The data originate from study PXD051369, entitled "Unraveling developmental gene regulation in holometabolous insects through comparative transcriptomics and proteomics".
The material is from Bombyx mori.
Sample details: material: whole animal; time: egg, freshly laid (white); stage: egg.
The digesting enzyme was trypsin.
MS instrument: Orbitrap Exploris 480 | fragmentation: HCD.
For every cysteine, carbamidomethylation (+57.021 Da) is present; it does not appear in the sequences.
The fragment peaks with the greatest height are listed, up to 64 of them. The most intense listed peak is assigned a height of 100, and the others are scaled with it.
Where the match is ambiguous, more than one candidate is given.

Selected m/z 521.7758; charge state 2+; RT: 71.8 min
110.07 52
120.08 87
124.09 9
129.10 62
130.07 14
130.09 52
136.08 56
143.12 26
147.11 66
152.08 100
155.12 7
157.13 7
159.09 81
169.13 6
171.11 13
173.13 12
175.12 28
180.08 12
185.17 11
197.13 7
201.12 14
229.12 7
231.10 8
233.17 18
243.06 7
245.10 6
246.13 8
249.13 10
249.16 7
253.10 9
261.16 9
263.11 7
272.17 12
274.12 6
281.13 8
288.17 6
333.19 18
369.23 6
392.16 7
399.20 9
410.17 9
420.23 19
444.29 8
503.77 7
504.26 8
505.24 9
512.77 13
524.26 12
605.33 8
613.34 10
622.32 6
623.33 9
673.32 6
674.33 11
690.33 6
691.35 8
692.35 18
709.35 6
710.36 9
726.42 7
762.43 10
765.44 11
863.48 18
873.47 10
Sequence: [+42.0106]-TSHRVSWK
Confidence in the match: highly likely, 85%
Mods: acetylation on the N-terminus | Monoisotopic mass: 1041.5356 Da | Explained intensity: 38% | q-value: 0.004 | Residues the ladder does not order: T1-S2, H3-R4
Fragment annotation:
110.07  immonium H
129.10  y1-H2O
130.09  y1-NH3
147.11  y1
159.09  immonium W
231.10  b2
333.19  y2
420.23  y3
512.77  parent-H2O 2+
524.26  b4
605.33  b5-H2O
623.33  b5
692.35  b6-H2O
710.36  b6